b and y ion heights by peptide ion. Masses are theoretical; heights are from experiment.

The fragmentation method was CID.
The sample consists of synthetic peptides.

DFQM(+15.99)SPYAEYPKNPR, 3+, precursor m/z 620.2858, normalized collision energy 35
263.1026 14 b2
387.7165 14 y6^2+
487.7563 43 y8^2+
538.1966 243 b4
569.2880 29 y9^2+
611.3624 43 y5
661.3304 999 y11^2+
774.4257 43 y6
903.4683 14 y7
974.5054 29 y8

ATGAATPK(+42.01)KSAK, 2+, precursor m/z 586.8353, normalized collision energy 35
218.1499 20 y2
230.1135 30 b3
301.1506 100 b4
305.1819 90 y3
350.7213 40 y6^2+
372.1878 110 b5
401.2451 40 y7^2+
433.2769 70 y4
436.7636 260 y8^2+
472.2822 50 y9^2+
473.2354 90 b6
500.7929 729 y10^2+
551.3168 240 y11^2+
570.2882 70 b7
603.3824 20 y5
700.4352 999 y6
740.3937 40 b8
801.4829 619 y7
868.4887 20 b9
872.5200 509 y8
943.5571 20 y9
955.5208 40 b10
1000.5786 140 y10
1026.5579 130 b11

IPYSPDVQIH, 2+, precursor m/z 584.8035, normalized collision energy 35
211.1441 60 b2
269.1608 20 y2
354.6874 110 y6^2+
374.2074 40 b3
397.2194 30 y3
398.2034 10 y7^2+
461.2395 70 b4
479.7351 10 y8^2+
496.2878 110 y4
528.2615 999 y9^2+
673.3192 50 b6
708.3675 340 y6
772.3876 20 b7
795.3995 220 y7
900.4462 60 b8
958.4629 230 y8
1013.5302 110 b9
1055.5156 30 y9